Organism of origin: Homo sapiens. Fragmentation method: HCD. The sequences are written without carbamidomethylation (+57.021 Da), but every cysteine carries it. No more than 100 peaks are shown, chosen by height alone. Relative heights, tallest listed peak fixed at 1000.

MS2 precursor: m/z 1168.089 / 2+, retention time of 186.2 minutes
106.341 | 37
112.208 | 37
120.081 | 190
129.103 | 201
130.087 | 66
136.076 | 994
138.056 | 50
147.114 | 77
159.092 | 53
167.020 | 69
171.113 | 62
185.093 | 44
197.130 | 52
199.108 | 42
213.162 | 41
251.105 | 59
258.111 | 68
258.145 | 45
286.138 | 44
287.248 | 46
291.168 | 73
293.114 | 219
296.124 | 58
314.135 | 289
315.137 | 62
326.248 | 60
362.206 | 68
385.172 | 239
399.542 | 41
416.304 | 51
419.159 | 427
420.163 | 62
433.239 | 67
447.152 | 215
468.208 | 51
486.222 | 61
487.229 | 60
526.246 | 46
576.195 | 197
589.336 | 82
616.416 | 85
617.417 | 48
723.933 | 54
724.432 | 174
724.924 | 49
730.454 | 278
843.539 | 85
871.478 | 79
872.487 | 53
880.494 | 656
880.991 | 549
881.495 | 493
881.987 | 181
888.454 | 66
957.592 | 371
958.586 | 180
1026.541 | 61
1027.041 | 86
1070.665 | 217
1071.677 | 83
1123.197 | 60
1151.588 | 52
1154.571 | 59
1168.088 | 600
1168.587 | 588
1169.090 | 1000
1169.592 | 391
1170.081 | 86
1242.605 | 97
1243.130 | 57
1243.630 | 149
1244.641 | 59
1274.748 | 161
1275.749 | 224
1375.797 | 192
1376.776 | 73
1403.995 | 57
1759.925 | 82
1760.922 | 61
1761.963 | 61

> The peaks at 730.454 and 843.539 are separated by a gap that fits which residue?
Subtraction gives 113.085, which matches the residue mass of leucine or isoleucine (L/I) (113.084).

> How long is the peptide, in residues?
A total of 21 residues.

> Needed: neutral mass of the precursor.
It is 2334.163 Da, since (m/z − 1.00728) × 2 gives that value.

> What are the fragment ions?
147.11 → y_1
416.30 → y_3
616.42 → y_5
730.45 → y_6
843.54 → y_7
957.59 → y_8
1070.67 → y_9
1274.75 → y_11
1375.80 → y_12
723.93 → y_13^2+
880.49 → y_16^2+
1026.54 → y_18^2+
447.15 → b_4
576.20 → b_5
129.10 → y_1-H2O
130.09 → y_1-NH3
871.48 → y_16-H2O^2+
419.16 → a_4
1168.09 → p^2+
171.11 → PT-CO internal
199.11 → PT internal
293.11 → YE internal
296.12 → PTD-H2O internal
314.14 → PTD internal
385.17 → PTDA internal
486.22 → PTDAT internal
120.08 → imm(F)
136.08 → imm(Y)
315.14 → PTD internal isotope
420.16 → a_4 isotope
617.42 → y_5 isotope
880.99 → y_16^2+ isotope
881.50 → y_16^2+ 2nd isotope
1027.04 → y_18^2+ isotope
1071.68 → y_9 isotope
1168.59 → p^2+ isotope
1169.09 → p^2+ 2nd isotope
1169.59 → p^2+ 3rd isotope
1275.75 → y_11 isotope

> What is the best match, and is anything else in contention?
[Gln->pyro-Glu]-QGDYEPTDATGFININSLRLK, 99%

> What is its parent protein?
Argininosuccinate synthase (ASS1, P00966), residues 380 to 400.

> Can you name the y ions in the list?
y1, y3, y5, y6, y7, y8, y9, y11, y12, y13, y16 and y18.

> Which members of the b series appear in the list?
b4 and b5.

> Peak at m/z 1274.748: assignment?
Ion: y_11. m/z: 1274.748. Corresponds to the last 11 residues (GFININSLRLK), charge 1+.